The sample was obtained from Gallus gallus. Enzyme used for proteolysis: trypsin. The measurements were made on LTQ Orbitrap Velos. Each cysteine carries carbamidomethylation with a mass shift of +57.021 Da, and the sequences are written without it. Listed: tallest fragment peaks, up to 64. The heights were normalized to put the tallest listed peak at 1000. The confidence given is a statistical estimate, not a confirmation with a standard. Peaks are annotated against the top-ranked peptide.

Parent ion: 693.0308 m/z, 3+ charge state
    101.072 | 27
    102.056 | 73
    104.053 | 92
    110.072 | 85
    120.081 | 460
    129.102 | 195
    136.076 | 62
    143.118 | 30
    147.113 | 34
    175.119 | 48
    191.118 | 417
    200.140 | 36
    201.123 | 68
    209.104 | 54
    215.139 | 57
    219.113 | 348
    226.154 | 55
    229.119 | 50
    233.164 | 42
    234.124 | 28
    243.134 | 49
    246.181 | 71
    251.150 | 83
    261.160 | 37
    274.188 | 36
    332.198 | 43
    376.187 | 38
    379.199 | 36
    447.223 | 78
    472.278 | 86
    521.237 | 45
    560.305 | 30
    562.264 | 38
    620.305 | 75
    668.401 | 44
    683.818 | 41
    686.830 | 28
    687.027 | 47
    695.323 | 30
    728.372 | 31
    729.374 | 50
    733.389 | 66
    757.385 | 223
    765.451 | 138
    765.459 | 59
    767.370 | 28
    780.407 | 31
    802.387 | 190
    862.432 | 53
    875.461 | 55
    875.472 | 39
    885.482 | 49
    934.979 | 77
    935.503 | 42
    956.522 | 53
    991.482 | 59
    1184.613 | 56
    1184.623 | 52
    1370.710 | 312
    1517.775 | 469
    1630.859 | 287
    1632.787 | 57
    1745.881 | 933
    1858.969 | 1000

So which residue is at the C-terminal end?
Arginine, i.e. R.

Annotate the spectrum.
y1 175.119, y2 274.188, y6 757.385, y6++ 379.199, y7 885.482, y8 956.522, y10 1184.623, y11 1370.710, y12 1517.775, y13 1630.859, y14 1745.881, y15 1858.969, b2 219.113, b3 332.198, b4 447.223, b5 560.305, a2 191.118, precursor-H2O+++ 687.027, int(AK) 200.140, int(LD-CO) 201.123, int(KP) 226.154, int(LD) 229.119, int(FL-CO) 233.164, int(FL) 261.160, int(FLD) 376.187, int(DLFW) 562.264, imm(Q) 101.072, imm(E) 102.056, imm(F) 120.081

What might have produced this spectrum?
AFLDLFWDIAKPEQEVR (99%)

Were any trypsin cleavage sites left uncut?
No, none.

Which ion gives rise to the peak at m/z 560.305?
m/z 560.305 is labelled b5, which refers to the first 5 residues (AFLDL), charge 1+.